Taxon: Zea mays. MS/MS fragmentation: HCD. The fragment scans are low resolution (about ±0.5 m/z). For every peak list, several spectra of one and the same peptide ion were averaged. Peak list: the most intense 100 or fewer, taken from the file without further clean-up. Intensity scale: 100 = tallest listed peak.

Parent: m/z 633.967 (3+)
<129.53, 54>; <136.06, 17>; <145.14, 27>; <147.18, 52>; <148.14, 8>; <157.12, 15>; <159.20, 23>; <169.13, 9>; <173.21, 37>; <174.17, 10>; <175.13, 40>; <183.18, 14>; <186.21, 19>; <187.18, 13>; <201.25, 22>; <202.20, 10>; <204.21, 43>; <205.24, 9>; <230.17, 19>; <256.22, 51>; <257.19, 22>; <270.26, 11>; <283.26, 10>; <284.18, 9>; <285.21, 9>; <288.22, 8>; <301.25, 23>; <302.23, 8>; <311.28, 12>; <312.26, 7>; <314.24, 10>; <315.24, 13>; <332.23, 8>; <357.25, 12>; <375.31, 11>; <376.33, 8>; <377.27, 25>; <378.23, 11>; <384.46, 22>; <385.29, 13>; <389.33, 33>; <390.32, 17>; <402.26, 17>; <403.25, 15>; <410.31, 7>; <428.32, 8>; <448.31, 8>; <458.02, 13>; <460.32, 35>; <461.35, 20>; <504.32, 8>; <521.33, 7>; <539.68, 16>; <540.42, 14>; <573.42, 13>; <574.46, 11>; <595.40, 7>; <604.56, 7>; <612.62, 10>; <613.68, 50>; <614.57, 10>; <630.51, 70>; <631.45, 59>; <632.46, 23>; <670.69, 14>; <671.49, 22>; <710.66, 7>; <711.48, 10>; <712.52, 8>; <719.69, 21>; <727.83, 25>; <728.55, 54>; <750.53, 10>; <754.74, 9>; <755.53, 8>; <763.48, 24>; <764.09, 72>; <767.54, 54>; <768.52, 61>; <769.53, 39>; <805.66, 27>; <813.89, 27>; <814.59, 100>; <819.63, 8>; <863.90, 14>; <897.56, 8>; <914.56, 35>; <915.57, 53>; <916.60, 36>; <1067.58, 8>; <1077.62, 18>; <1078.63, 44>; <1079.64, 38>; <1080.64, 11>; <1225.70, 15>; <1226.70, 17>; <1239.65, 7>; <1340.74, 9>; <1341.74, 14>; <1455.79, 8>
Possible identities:
1) SSVTANDFYFHGLAGQ[+0.9840]GK: 70%
2) SSVTAN[+0.9840]DFYFHGLAGQGK: 25%
The doubt is over which residue is modified.
Fragment matches for the leading candidate: Y immonium 136.06; y1 147.18; b2-H2O 157.12; b2 175.13; y2-H2O 186.21; y2 204.21; b3-H2O 256.22; y3-H2O 315.24; b4-H2O 357.25; b4 375.31; y4 390.32; b5-H2O 428.32; y5 461.35; y11-H2O++ 604.56; y11++ 613.68; y7 631.45; y7 iso1 632.46; b13-H2O++ 711.48; y13++ 727.83; y14++ 763.48; y8 768.52; y8 iso1 769.53; y15++ 813.89; y9 915.57; y9 iso1 916.60; y10 1078.63; y10 iso1 1079.64; y11 1225.70; y12 1340.74